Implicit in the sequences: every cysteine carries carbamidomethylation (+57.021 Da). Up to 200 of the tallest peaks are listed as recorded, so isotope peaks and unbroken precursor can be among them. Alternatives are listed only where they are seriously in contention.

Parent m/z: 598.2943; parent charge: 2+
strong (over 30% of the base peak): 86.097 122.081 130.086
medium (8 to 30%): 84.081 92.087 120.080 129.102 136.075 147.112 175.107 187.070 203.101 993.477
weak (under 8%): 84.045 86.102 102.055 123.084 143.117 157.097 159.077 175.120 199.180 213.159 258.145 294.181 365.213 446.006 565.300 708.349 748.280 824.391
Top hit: TTGEVDLDAFK, high
Mods: none; Elemental formula: C52H82N12O20; Calculated mass: 1194.5768 Da; Error: -2.3 ppm; Order not fixed by the main ion series: G3-V5, D6-D8
Peak assignments:
| m/z | ion |
|---|---|
| 84.045 | immonium E-18 |
| 84.081 | immonium K-17 |
| 86.097 | immonium L/I |
| 102.055 | immonium E |
| 120.080 | immonium F |
| 129.102 | y1-18 |
| 130.086 | y1-17 |
| 147.112 | y1 |
| 159.077 | int TG |
| 175.107 | a2 |
| 187.070 | int GE |
| 203.101 | b2 |
| 294.181 | y2 |
| 365.213 | y3 |
| 708.349 | y6 |
| 993.477 | y9 |

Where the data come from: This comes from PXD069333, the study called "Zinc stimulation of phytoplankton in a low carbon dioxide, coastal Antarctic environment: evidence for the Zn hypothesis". Sample details: organism: marine phytoplankton community (marine metagenome); material: seawater particulate biomass on GFF filter; setting: coastal Antarctic surface ocean, shipboard incubation. Digestion enzyme: trypsin. Spectra from Orbitrap Fusion.